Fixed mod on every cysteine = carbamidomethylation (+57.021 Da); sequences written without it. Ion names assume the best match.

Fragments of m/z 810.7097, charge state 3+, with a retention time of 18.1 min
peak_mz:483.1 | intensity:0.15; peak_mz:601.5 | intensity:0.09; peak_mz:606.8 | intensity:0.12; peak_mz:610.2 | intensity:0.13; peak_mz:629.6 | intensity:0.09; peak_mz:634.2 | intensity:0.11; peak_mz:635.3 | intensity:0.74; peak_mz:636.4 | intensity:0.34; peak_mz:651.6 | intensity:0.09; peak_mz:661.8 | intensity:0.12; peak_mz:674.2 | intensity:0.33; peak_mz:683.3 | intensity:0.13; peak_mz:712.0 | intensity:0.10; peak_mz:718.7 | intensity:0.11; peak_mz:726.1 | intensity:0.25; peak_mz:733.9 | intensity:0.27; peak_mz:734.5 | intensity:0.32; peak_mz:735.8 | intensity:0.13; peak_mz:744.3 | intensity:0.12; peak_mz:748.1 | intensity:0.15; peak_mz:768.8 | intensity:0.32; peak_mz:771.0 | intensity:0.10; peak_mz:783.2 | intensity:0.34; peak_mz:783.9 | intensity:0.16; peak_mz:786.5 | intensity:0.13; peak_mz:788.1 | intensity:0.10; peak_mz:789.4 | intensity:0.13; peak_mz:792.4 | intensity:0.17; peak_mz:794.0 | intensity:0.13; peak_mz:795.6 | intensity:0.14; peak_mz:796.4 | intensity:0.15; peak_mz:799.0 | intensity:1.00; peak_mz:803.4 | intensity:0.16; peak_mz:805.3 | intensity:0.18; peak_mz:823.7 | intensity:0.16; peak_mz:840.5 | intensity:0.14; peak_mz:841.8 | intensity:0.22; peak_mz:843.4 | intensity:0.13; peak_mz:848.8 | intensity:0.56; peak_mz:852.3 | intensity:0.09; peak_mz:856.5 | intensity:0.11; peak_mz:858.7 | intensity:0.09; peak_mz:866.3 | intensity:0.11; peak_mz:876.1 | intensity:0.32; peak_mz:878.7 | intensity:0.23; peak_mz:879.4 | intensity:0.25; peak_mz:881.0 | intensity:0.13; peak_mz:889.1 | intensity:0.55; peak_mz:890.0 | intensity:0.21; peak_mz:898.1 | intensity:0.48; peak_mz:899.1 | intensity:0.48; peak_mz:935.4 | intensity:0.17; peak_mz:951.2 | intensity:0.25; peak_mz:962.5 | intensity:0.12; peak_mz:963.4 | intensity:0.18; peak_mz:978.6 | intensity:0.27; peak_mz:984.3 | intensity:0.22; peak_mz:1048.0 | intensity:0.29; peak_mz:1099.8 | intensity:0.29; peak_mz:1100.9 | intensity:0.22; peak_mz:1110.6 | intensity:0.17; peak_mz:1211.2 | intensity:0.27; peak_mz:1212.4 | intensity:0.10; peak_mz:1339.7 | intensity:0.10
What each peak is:
635.3	y(5)
876.1	y(8) +AAV
1211.2	y(11) +TM(ox)S
771.0	y(14)(2+) +SNQ
878.7	y(16)(2+) +ES
935.4	y(17)(2+) +I
674.2	b(6)
610.2	b(11)(2+)
734.5	b(13)(2+) +TM(ox)
848.8	b(16)(2+) +SAA
898.1	b(17)(2+) +V
1099.8	b(20)(2+) +CEN
768.8	b(14)-H2O(2+)
889.1	b(17)-H2O(2+)
636.4	y(5) isotope
Best candidate: M(ox)KTLAIESSNQTM(ox)SAAVCENGR
Posterior probability: 99%
Runners-up: none
Elemental formula: C95H164N30O38S3
Theoretical neutral mass: 2429.0985 Da
Error: +3.6 ppm
Bonds covered: 9 of 21
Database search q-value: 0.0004

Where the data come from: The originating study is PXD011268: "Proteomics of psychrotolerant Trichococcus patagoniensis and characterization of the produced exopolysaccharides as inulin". Source organism: Trichococcus patagoniensis. Recorded for this sample: strain: DSM 18806T; material: cells; treatment: growth at 30 °C; extract: French press lysate, in-gel tryptic digest; fraction: gel slice c. Digest: trypsin. Instrument: LTQ Orbitrap, CID. Expect fragment mass errors of up to 0.5 m/z.